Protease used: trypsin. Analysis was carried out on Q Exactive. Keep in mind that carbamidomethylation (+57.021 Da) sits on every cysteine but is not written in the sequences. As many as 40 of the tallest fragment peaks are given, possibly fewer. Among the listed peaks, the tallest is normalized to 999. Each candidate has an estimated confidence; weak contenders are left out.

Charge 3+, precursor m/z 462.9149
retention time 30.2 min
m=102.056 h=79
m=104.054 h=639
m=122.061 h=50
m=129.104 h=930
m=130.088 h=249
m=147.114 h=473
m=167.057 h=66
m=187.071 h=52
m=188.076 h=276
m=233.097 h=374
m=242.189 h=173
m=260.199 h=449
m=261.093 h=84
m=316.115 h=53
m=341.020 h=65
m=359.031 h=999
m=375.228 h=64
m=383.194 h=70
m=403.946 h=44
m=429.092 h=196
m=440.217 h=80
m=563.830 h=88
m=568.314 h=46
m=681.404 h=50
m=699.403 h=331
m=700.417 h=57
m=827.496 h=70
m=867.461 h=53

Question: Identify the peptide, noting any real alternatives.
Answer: MEGELKGPGIDIK
Match probability: 0.99

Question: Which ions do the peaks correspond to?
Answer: y1-18 (129.10); imm M (104.05); y1 (147.11); y2 (260.20); a2 (233.10); y7 (699.40); y1-17 (130.09); y2-18 (242.19); y11^2 (563.83); b2 (261.09); imm E (102.06); internal PGID (383.19); y8 (827.50); y3 (375.23); internal EGE (316.12); internal EG (187.07); y7-18 (681.40)

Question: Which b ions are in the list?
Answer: b2.

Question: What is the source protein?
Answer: AHNAK nucleoprotein (Ahnak, E9Q616), residues 4188 to 4200.

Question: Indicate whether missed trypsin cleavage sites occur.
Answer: Cleavage was missed after K6, for a total of 1.

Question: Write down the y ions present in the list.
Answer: y1, y2, y3, y7, y8 and y11.